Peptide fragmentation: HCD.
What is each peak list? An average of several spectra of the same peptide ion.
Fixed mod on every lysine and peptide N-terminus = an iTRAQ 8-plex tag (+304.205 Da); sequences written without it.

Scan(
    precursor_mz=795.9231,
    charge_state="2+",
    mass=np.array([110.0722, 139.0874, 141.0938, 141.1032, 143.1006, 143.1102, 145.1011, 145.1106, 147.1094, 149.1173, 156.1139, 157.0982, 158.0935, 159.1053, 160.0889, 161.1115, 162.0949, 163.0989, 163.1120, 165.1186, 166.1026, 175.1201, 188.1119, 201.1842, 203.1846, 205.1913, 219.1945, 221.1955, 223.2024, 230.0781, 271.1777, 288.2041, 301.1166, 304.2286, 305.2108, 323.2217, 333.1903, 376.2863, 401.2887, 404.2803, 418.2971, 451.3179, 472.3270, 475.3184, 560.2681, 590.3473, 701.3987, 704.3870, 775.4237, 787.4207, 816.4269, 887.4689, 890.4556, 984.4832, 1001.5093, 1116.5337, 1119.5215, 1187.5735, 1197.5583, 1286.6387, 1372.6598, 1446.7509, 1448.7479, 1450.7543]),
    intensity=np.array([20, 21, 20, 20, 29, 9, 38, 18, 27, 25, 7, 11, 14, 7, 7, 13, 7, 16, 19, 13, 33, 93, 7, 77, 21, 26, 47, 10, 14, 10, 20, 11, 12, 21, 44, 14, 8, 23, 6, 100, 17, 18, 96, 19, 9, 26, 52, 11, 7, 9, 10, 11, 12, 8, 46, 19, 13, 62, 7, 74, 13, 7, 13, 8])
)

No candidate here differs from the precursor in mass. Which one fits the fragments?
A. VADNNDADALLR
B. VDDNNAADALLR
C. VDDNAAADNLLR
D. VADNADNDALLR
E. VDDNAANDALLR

Option D. Matched b and y ions per candidate: 13 for A, 7 for B, 7 for C, 17 for D and 9 for E.

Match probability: 0.99
Matched peaks:
- y1+ +R, 175.12
- y2+ +L, 288.20
- y3+ +L, 401.29
- y4+ +A, 472.33
- y6+ +ND, 701.40
- y7+ +D, 816.43
- y8+ +A, 887.47
- y9+ +N, 1001.51
- y10+ +D, 1116.53
- y11+ +A, 1187.57
- b1+ +V, 404.28
- b2+ +A, 475.32
- b3+ +D, 590.35
- b4+ +N, 704.39
- b5+ +A, 775.42
- b6+ +D, 890.46
- b8+ +ND, 1119.52
- y1-NH3+, 158.09
- y2-NH3+, 271.18
- y9-NH3+, 984.48
- b10-NH3+, 1286.64
- a1+, 376.29
- prec-NH3++, 787.42
- internal-DN, 230.08
- internal-ADN, 301.12
- intact tag, 305.21